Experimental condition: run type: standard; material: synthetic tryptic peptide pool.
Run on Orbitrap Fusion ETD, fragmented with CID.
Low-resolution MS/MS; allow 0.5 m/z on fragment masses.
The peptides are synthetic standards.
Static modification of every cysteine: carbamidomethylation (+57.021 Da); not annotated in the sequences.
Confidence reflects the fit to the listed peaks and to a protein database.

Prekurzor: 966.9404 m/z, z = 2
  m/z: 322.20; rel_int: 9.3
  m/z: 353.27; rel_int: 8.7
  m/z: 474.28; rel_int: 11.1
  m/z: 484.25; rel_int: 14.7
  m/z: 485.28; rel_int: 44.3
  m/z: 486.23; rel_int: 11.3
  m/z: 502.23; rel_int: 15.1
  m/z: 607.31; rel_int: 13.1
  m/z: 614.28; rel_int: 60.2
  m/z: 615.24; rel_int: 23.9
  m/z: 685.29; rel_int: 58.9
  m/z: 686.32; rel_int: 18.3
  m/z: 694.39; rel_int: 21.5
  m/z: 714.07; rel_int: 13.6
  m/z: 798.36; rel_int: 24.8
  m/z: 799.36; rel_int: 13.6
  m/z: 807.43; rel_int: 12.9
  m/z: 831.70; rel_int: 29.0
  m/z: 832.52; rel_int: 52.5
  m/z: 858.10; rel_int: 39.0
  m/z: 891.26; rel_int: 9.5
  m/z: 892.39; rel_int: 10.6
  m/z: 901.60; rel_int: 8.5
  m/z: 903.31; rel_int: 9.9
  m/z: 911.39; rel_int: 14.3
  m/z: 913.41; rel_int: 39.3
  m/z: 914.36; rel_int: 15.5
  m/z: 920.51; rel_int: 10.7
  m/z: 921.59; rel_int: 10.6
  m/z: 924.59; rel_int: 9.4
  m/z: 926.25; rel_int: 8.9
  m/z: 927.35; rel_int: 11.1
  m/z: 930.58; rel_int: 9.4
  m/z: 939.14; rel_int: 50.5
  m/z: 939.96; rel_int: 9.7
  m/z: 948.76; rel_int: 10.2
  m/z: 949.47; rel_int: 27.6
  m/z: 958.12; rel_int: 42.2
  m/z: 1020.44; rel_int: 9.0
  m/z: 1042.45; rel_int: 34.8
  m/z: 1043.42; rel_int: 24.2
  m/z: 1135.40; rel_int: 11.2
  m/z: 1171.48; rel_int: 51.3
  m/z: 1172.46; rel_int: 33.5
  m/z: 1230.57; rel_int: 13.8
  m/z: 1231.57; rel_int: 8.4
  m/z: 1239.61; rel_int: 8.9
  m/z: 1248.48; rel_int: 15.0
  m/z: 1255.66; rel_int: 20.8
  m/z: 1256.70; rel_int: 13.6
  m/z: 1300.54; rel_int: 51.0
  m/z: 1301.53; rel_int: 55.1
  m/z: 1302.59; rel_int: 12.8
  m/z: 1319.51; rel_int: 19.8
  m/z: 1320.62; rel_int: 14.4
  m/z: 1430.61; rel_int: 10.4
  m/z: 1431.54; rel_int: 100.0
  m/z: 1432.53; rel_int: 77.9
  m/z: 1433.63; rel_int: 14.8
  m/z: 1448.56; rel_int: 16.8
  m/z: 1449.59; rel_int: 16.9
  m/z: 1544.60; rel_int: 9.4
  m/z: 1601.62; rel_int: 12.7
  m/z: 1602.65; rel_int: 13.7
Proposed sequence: MSLGIMEEEDLAEYFR (near certain, 99%)
PTMs: none
Elemental formula: C84H129N19O29S2
Error: +0.9 ppm
Cleavages seen: 14 of 15
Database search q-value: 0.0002
Precursor neutral mass: 1931.866 Da
Fragment ions: 322.20 y2, 485.28 y3, 614.28 y4, 685.29 y5, 798.36 y6, 913.41 y7, 1042.45 y8, 1171.48 y9, 1300.54 y10, 1431.54 y11, 1544.60 y12, 1601.62 y13, 858.10 y14++, 901.60 y15++, 502.23 b5, 891.26 b8, 1020.44 b9, 1135.40 b10, 1248.48 b11, 1319.51 b12, 1448.56 b13, 484.25 b5-H2O, 1230.57 b11-H2O, 1301.53 b12-H2O, 1430.61 b13-H2O, 474.28 a5, 958.12 precursor-H2O++, 486.23 y3 iso1, 686.32 y5 iso1, 799.36 y6 iso1, 914.36 y7 iso1, 1043.42 y8 iso1, 1172.46 y9 iso1, 1231.57 b11-H2O iso1, 1302.59 b12-H2O iso1, 1320.62 b12 iso1, 1432.53 y11 iso1, 1449.59 b13 iso1, 1602.65 y13 iso1